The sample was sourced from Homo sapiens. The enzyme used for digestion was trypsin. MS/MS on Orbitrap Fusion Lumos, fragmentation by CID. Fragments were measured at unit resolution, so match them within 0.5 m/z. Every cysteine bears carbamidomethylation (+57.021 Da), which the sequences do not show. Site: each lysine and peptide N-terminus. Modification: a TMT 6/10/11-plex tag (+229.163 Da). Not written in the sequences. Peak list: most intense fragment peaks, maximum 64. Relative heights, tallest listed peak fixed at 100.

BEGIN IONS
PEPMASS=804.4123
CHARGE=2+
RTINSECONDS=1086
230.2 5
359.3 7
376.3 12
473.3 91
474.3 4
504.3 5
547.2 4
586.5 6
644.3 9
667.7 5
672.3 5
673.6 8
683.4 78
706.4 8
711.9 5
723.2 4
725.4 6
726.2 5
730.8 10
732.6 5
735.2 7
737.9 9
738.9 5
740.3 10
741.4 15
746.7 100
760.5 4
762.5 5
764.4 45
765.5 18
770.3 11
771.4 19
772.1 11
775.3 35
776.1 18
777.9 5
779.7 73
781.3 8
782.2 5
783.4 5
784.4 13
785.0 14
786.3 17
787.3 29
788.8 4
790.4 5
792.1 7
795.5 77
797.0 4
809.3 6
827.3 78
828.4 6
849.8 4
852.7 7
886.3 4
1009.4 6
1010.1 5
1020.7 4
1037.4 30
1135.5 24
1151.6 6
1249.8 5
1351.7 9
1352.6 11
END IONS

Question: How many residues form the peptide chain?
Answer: It has 10 residues.

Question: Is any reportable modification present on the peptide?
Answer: Yep: phosphorylation on S6.

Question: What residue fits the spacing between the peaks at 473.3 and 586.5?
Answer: A gap of 113.2 fits leucine or isoleucine (L/I), residue mass 113.1.

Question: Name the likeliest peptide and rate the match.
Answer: ENGNNS(ph)PLPK (almost certain, 99%)

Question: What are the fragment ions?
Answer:
  473.3 y2
  827.3 b6-H3PO4
  683.4 y4
  795.5 p-H2O++
  1037.4 b8-H3PO4
  1135.5 b8 or y8
  741.4 b5-NH3
  376.3 y1
  740.3 b5-H2O
  644.3 b4
  1151.6 y9-H3PO4
  828.4 b6-H3PO4 isotope
  586.5 y3
  474.3 y2 isotope